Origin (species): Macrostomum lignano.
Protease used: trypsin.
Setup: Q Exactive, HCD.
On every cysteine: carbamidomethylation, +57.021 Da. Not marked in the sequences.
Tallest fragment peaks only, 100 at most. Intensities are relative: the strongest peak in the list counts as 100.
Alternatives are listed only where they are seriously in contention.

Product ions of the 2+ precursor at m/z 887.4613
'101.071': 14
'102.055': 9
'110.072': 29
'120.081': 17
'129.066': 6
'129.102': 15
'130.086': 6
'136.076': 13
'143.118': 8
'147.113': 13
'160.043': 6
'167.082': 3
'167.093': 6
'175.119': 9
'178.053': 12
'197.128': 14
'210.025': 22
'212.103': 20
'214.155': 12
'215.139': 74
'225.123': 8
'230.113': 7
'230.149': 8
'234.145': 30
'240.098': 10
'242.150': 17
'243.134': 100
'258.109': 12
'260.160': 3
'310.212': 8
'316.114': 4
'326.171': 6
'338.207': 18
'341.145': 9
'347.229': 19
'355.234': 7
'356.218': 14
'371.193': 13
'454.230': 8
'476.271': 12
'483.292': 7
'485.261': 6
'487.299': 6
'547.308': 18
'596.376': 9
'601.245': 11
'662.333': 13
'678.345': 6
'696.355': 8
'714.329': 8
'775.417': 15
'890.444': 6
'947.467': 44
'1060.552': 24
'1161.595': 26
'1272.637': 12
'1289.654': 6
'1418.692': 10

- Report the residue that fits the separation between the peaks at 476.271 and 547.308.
  Spacing 71.037 -> alanine (A), residue mass 71.037.

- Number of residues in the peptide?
  Residues: 16.

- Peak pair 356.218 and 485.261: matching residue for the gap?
  The residue mass of glutamate (E) is 129.043, which matches the gap of 129.043.

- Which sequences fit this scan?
  EILEQTLGDLDAEISK - very strong

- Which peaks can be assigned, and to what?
  101.071 (Imm-Q) | 102.055 (a1) | 129.102 (y1-H2O) | 130.086 (y1-NH3) | 147.113 (y1) | 212.103 (internal QT-H2O) | 215.139 (a2) | 225.123 (b2-H2O) | 230.113 (internal QT) | 234.145 (y2) | 240.098 (internal EQ-H2O) | 243.134 (b2) | 258.109 (internal EQ) | 316.114 (internal DAE) | 338.207 (b3-H2O) | 347.229 (y3) | 356.218 (b3) | 371.193 (internal LEQ) | 476.271 (y4) | 485.261 (b4) | 547.308 (y5) | 662.333 (y6) | 696.355 (b6-H2O) | 775.417 (y7) | 890.444 (y8) | 947.467 (y9) | 1060.552 (y10) | 1161.595 (y11) | 1272.637 (y12-NH3) | 1289.654 (y12) | 1418.692 (y13)

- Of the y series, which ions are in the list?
  y1, y2, y3, y4, y5, y6, y7, y8, y9, y10, y11, y12 and y13.

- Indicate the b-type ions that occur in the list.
  b2, b3 and b4.

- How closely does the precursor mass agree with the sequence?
  theoretical_mz=887.4595; error=+2.1 ppm.

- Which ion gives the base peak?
  The identity of the m/z 243.134 peak is b2: the first 2 residues (EI), charge 1+.